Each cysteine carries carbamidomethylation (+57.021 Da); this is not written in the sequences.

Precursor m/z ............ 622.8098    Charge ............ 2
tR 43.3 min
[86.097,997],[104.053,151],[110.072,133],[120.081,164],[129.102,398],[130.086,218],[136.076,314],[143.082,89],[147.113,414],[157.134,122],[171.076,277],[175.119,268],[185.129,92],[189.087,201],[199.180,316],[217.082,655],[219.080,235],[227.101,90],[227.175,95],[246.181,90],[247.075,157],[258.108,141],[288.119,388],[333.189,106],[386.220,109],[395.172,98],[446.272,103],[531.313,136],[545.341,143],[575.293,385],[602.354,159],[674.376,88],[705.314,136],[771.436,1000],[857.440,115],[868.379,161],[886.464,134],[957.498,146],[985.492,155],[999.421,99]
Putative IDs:
1) TDAADPEVIASR | 99%
PTMs: none; Calculated mass: 1243.6044 Da; Error: +0.5 ppm; Intensity explained: 53%; Bonds covered: 9 of 11; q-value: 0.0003; Neutral mass: 1243.605 Da
Fragment assignments: 86.097: Imm-L/I, 143.082: AA internal, 157.134: IA-CO internal, 175.119: y(1), 185.129: IA internal, 189.087: a(2), 217.082: b(2), 227.101: PE internal, 258.108: DAA internal, 288.119: b(3), 333.189: y(3), 386.220: y(7)++, 446.272: y(4), 545.341: y(5), 674.376: y(6), 771.436: y(7), 886.464: y(8), 957.498: y(9)

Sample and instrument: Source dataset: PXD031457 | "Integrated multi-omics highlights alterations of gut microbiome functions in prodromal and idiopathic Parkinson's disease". Sample conditions: organism: human gut metagenome; material: feces. The enzyme used for digestion was trypsin. Tandem mass spectra were obtained on Q Exactive HF.